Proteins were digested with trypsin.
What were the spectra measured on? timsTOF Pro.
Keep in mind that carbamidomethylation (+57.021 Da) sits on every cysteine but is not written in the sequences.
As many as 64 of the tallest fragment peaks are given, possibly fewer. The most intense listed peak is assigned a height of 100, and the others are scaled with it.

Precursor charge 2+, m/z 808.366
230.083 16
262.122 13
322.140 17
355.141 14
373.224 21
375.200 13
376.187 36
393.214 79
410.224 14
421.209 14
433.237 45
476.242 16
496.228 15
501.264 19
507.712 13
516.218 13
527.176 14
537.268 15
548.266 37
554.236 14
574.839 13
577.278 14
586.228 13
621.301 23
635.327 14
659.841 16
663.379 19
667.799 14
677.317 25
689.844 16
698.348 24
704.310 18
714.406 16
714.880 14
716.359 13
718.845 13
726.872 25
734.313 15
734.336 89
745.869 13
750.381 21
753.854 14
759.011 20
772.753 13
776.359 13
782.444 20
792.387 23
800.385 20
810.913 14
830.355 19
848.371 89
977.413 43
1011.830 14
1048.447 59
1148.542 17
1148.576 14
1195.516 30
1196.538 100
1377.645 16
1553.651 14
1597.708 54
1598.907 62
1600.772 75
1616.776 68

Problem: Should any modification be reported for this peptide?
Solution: No.

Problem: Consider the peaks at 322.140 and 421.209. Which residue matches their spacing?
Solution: The residue matching the gap of 99.069 is valine (V), residue mass 99.068.

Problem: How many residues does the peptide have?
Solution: The peptide is 15 residues long.

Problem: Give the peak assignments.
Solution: {"322.140": "b3", "375.200": "internal GVFA", "393.214": "a4", "421.209": "b4", "433.237": "y4", "516.218": "y10-NH3++", "548.266": "y5", "621.301": "b6-H2O", "667.799": "y13-NH3++", "677.317": "y6", "734.336": "y7", "830.355": "y8-H2O", "848.371": "y8", "977.413": "y9", "1048.447": "y10", "1195.516": "y11"}

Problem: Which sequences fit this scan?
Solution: YTGVFAENGEDTQGK
Certainty: 99%

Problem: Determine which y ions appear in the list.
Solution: y4, y5, y6, y7, y8, y9, y10 and y11.

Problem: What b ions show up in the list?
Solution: b3 and b4.